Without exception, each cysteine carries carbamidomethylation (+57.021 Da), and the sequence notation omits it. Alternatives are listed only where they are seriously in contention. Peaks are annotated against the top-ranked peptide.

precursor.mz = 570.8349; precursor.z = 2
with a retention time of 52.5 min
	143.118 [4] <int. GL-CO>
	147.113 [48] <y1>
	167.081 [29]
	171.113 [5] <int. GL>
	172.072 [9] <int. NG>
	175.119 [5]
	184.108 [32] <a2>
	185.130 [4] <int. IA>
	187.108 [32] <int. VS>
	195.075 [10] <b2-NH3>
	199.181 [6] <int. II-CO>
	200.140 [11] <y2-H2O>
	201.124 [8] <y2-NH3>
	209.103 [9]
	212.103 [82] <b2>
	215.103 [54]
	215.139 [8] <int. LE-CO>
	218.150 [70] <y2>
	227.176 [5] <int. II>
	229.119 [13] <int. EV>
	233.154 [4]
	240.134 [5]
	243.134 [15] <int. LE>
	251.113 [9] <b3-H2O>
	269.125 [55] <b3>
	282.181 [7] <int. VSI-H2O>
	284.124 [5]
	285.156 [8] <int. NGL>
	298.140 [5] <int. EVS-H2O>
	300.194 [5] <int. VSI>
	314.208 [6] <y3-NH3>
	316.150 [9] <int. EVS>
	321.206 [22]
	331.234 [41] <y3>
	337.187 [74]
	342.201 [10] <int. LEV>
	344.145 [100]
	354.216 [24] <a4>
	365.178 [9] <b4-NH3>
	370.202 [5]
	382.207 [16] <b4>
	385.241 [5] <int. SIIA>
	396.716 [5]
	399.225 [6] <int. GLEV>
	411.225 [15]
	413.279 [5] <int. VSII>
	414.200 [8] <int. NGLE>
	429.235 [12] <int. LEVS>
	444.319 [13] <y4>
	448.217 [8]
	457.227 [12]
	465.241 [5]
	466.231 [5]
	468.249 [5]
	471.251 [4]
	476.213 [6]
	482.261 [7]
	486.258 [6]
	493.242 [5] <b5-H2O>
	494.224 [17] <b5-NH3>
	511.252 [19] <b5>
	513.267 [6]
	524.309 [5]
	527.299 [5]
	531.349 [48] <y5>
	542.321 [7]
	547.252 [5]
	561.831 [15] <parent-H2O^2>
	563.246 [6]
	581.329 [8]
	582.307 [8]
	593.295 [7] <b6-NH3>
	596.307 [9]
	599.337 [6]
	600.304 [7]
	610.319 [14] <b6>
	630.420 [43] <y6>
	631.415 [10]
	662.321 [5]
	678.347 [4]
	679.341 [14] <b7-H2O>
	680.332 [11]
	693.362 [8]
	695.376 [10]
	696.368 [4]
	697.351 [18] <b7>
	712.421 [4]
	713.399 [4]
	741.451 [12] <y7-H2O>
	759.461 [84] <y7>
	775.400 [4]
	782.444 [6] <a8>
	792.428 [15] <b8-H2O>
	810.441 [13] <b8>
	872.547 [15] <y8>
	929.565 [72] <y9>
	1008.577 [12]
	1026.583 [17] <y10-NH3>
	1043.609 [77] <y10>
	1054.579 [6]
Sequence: PNGLEVSIIAK [99%]
Molecular formula: C51H89N13O16
Calculated mass: 1139.6550 Da
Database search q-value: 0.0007
Measured neutral mass: 1139.655 Da
Termini: one end was not made by the enzyme

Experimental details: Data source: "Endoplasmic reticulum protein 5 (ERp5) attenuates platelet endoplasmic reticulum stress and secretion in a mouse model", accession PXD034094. Material from Mus musculus was analysed. The study asks how loss of the intracellular protein disulphide isomerase ERp5 (Pdia6) affects platelet ER stress and secretion, using mice with a platelet-specific ERp5 knockout (Pf4Cre+/ERp5fl/fl) and wild-type controls. Platelet lysates and thrombin-activated releasates were profiled by label-free proteomics. Sample details: genotype: wild type; material: platelet releasate; treatment: thrombin 0.5 U/ml; time: 5 min; sex: male. The peptides come from proteins digested with trypsin. Recorded with HCD fragmentation (instrument: Q Exactive HF).